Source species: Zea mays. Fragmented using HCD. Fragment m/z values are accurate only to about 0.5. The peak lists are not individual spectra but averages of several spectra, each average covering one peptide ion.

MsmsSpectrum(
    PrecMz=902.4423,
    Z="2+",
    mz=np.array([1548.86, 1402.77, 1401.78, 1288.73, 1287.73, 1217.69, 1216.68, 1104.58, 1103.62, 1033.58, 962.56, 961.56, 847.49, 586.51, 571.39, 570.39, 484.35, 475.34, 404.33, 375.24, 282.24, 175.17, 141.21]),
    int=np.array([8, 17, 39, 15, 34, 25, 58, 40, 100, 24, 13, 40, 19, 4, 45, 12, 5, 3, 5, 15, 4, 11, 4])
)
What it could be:
#1 SPAFNALAANFENPNAR: almost certain
PTMs: none
Chemical formula: C79H118N24O25
Calculated monoisotopic mass: 1802.8700 Da
Intensity explained: 83%
Bond coverage: 9 of 16
Residues the ladder does not order: S1-A3, F11-E12, N13-A16
Peak assignments: 175.17 y1, 375.24 a4, 570.39 b6-H2O, 571.39 y5, 847.49 y7, 961.56 y8, 962.56 y8+i, 1103.62 y10, 1216.68 y11, 1217.69 y11+i, 1287.73 y12, 1288.73 y12+i, 1401.78 y13, 1402.77 y13+i, 1548.86 y14